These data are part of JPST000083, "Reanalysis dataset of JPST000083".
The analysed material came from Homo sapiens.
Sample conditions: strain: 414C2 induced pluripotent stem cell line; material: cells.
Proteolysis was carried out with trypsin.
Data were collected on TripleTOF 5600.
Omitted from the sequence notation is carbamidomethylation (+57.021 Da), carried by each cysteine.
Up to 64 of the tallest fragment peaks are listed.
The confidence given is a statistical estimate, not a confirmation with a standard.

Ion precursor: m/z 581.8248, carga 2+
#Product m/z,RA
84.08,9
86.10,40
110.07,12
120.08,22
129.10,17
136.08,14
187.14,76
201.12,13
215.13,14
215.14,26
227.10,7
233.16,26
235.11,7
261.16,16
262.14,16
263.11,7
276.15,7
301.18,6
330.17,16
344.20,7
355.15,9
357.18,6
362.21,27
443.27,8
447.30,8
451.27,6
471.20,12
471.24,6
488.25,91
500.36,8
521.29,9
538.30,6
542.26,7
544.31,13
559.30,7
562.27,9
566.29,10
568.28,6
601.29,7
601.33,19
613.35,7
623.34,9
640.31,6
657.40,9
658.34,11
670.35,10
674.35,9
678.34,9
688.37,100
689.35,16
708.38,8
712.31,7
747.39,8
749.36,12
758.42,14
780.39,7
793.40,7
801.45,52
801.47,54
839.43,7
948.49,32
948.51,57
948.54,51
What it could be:
1) TLFLSIPESR (very high)
Modifications: none
Precursor error: -3.7 ppm
Backbone bonds with an ion: 5 of 9
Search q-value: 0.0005
Precursor neutral mass: 1161.635 Da
Stretches of unproven order: T1-L2, P7-R10
Marked peaks: 86.10 is imm L/I, 120.08 is imm F, 187.14 is a2, 201.12 is internal-LS, 215.14 is b2, 344.20 is b3-H2O, 362.21 is b3, 488.25 is y4, 544.31 is b5-H2O, 601.33 is y5, 657.40 is b6-H2O, 670.35 is y6-H2O, 688.37 is y6, 801.45 is y7, 948.51 is y8